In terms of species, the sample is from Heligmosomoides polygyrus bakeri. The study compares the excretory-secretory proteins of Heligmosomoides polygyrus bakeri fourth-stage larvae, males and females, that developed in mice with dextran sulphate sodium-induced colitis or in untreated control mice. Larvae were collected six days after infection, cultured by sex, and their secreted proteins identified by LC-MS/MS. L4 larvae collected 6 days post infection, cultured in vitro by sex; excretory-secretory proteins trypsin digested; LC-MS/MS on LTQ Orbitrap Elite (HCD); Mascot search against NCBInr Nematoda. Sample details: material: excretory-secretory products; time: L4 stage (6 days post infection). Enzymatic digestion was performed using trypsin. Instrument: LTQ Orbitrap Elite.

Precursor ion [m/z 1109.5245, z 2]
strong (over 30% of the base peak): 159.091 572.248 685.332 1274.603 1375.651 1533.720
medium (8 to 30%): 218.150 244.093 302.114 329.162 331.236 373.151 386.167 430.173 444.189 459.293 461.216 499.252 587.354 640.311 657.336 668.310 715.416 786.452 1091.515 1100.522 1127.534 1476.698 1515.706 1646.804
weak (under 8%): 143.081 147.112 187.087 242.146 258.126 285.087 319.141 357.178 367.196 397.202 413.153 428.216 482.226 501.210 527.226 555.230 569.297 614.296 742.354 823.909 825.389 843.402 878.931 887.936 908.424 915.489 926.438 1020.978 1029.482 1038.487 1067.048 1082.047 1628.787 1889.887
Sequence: AAWDQLGTTFN(-nh3)DEAQQQLAK (0.75) / other (0.25)
Precursor neutral mass: 2217.034 Da
Labelled peaks: y14 = 1533.72; y12 = 1375.65; y11 = 1274.60; Imm-W = 159.09; b5 = 572.25; b6 = 685.33; b4 = 444.19; y15 = 1646.80; y13 = 1476.70; int. WDQ = 430.17; y10 = 1127.53; int. WD = 302.11; y2 = 218.15; y5 = 587.35; b3 = 329.16; y3 = 331.24; a6 = 657.34; precursor-H2O++ = 1100.52; y14-H2O = 1515.71; y4 = 459.29; int. DQ = 244.09; b6-NH3 = 668.31; y7 = 786.45; y6 = 715.42; b10 = 1091.52; int. AWD = 373.15; y18-H2O++ = 1029.48; y16-H2O++ = 878.93; b7 = 742.35; b8 = 843.40; b9-H2O = 926.44; int. DQL = 357.18; int. AWDQ = 501.21; y1 = 147.11; b8-H2O = 825.39; y18++ = 1038.49; y16++ = 887.94; int. AW = 258.13; y15-H2O = 1628.79; b2 = 143.08; y17 = 1889.89; y8 = 915.49; y15++ = 823.91